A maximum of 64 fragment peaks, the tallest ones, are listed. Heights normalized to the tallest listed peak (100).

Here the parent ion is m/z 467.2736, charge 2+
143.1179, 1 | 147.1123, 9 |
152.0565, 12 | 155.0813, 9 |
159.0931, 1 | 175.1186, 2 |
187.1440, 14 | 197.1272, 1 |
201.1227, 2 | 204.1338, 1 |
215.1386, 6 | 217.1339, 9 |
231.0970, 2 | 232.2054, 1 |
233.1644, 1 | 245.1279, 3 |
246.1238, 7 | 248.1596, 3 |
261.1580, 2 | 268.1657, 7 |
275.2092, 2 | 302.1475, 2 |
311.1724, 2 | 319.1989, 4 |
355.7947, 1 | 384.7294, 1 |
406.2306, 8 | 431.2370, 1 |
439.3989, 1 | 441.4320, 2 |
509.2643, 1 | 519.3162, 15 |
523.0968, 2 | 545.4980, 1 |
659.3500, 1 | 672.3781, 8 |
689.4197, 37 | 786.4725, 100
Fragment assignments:
| m/z | ion |
|---|---|
| 147.1123 | y1 +K |
| 248.1596 | y2 +T |
| 319.1989 | y3 +A |
| 406.2306 | y4 +S |
| 519.3162 | y5 +I |
| 689.4197 | y7 +GI |
| 786.4725 | y8 +P |
| 245.1279 | b2 +FP |
| 302.1475 | b3 +G |
| 384.7294 | y8-18(2+) |
| 217.1339 | a2 |
| 155.0813 | PG internal |
| 201.1227 | IS internal |
| 268.1657 | PGI internal |
Best candidate: FPGIISATK
Confidence: 99%
Molecular formula: C44H72N10O12; Monoisotopic mass: 932.5331 Da; Mass error: -0.5 ppm; Share of listed intensity explained: 73%; Bonds covered: 8 of 8; Protein: L-threonine 3-dehydrogenase, mitochondrial (CELE_F08F3.4, Q22945); Location: 204-212; Neutral mass: 932.533 Da

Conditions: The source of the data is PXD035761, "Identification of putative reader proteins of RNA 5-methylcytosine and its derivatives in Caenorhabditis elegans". Organism(s): Caenorhabditis elegans. Protease used: trypsin. MS used: Q Exactive. Peaks come from MaxQuant's processed lists, in which most multiply charged fragments are given as 1+.